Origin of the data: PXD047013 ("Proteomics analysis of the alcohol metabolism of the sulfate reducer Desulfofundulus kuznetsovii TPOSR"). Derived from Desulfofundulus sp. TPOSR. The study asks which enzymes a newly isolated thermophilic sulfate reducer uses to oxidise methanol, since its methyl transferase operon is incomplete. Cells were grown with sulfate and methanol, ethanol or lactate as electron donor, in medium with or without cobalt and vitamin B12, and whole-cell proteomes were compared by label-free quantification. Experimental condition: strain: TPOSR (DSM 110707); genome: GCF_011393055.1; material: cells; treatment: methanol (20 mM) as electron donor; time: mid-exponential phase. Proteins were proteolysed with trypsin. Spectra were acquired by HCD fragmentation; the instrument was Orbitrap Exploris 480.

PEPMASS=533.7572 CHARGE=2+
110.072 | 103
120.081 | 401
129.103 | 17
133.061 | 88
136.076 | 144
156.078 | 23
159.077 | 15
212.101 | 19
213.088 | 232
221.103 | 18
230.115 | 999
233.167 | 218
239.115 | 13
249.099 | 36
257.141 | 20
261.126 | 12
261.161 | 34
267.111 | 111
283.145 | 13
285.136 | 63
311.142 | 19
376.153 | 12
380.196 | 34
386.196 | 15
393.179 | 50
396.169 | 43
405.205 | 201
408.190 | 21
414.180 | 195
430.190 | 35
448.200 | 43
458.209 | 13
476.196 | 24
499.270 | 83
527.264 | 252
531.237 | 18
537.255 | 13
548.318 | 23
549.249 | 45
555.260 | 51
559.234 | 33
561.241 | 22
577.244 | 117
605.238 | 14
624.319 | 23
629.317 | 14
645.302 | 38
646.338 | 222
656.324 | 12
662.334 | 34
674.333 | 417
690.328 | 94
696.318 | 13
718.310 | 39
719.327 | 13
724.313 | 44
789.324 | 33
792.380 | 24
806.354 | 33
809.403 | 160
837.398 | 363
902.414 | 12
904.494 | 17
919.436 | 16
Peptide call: FIEHFYPN
Conf.: firm
PTMs: none | Chemical formula: C53H67N11O13 | Theoretical neutral mass: 1065.4920 Da | Mass error: +7.4 ppm | Explained intensity: 83% | Protein: NAD(P)-dependent iron-only hydrogenase catalytic subunit (SAMN02745219_01250, A0A1M6EME0) | Position in protein: 307-314 | Precursor neutral mass: 1065.500 Da
Interpreted peaks: y2+ at 230.115, b5+ at 674.333, imm(F) at 120.081, b6+ at 837.398, b4+ at 527.264, y2-NH3+ at 213.088, a5+ at 646.338, a2+ at 233.167, internal EHF at 414.180, a6+ at 809.403, imm(Y) at 136.076, internal EHFY at 577.244, internal EH at 267.111, imm(H) at 110.072, y1+ at 133.061, a4+ at 499.270, internal HF at 285.136, y3+ at 393.179, internal EHF-H2O at 396.169, internal HFY at 448.200, internal EH-H2O at 249.099, internal IEH at 380.196, b2+ at 261.161, y6-NH3+ at 789.324, y6+ at 806.354, internal HF-CO at 257.141, internal FY at 311.142, y7+ at 919.436, internal EH-CO at 239.115, internal FY-CO at 283.145, y3-NH3+ at 376.153, y7-NH3+ at 902.414, internal YP at 261.126, b5-H2O+ at 656.324